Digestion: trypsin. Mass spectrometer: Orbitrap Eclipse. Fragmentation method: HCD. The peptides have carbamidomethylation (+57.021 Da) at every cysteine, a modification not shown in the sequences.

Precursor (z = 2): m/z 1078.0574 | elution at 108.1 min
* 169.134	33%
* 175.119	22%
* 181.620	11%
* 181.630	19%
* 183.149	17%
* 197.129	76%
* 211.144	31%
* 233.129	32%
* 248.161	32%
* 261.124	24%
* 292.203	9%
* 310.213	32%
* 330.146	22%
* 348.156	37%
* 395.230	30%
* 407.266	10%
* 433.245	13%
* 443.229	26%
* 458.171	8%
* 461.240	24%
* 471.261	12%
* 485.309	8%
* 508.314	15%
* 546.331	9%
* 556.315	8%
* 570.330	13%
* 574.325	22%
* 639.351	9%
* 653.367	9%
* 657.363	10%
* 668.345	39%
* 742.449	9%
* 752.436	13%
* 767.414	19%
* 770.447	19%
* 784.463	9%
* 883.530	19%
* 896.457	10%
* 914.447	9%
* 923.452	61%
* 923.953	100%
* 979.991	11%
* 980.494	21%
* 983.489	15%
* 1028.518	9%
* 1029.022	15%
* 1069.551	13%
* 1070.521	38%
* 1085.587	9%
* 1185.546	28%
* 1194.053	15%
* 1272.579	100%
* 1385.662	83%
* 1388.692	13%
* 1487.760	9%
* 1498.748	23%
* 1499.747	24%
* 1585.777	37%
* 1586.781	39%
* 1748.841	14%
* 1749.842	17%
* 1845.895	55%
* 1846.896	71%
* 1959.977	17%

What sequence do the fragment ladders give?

With a charge of 2+, the precursor at m/z 1078.0574 amounts to 2154.100 Da as a neutral molecule.

Stepping through the y ions from the C-terminus, beginning from water plus a proton (19.018):
y2 248.161: +229.143 = a gap that fits K + T (order open)
y3 395.230: +147.069 = F
y4 508.314: +113.084 = L/I
y5 668.345: +160.031 = C(+57.02)
y6 767.414: +99.069 = V
y7 896.457: +129.043 = E
y8 983.489: +87.032 = S
y9 1070.521: +87.032 = S
y10 1185.546: +115.025 = D
y11 1272.579: +87.033 = S
y12 1385.662: +113.083 = L/I
y13 1498.748: +113.086 = L/I
y14 1585.777: +87.029 = S
y15 1748.841: +163.064 = Y
y16 1845.895: +97.054 = P
Last y ion to MH+: 309.21 = a gap that this step does not resolve

b series (read from the N-terminus; start 1.007, a proton):
b2 197.129: +196.122 = a gap that fits P + V (order open)
b3 310.213: +113.084 = L/I
b4 407.266: +97.053 = P
b5 570.330: +163.064 = Y
b6 657.363: +87.033 = S
b7 770.447: +113.084 = L/I
b8 883.530: +113.083 = L/I
b10 1085.587: +202.057 = a gap that fits D + S (order open)
b ion 1388.692: +303.105 = a gap that this step does not resolve
b ion 1487.760: +99.068 = V

These steps get as far as <196.122>LPYSLLSDSSEVCLF<229.143>, leaving the gaps open. Leu and Ile weigh the same, so both are written L.

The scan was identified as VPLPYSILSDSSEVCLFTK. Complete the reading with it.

196.122 = VP (calculated 196.121)
229.143 = TK (calculated 229.143)
Calculated mass 2154.092 Da; observed 2154.100 Da.

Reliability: 99%
Peak labels: a2 at 169.13, internal-PL-CO at 183.15, b2 at 197.13, internal-PL at 211.14, internal-PY-CO at 233.13, y2 at 248.16, internal-PY at 261.12, b3-H2O at 292.20, b3 at 310.21, internal-PYS-H2O at 330.15, internal-PYS at 348.16, y3 at 395.23, b4 at 407.27, internal-LPYS at 461.24, internal-PLPY at 471.26, y4 at 508.31, b5 at 570.33, internal-PYSIL at 574.33, b6-H2O at 639.35, b6 at 657.36, y5 at 668.35, a7 at 742.45, b7-H2O at 752.44, y6 at 767.41, b7 at 770.45, b8 at 883.53, y7 at 896.46, y16-H2O++ at 914.45, y16++ at 923.45, y16++ 13C at 923.95, y17++ at 979.99, y17++ 13C at 980.49, y8 at 983.49, y18++ at 1028.52, y18++ 13C at 1029.02, p-NH3++ at 1069.55, y9 at 1070.52, b10 at 1085.59, y10 at 1185.55, y11 at 1272.58, y12 at 1385.66, b13 at 1388.69, b14 at 1487.76, y13 at 1498.75, y13 13C at 1499.75, y14 at 1585.78, y14 13C at 1586.78, y15 at 1748.84, y15 13C at 1749.84, y16 at 1845.90, y16 13C at 1846.90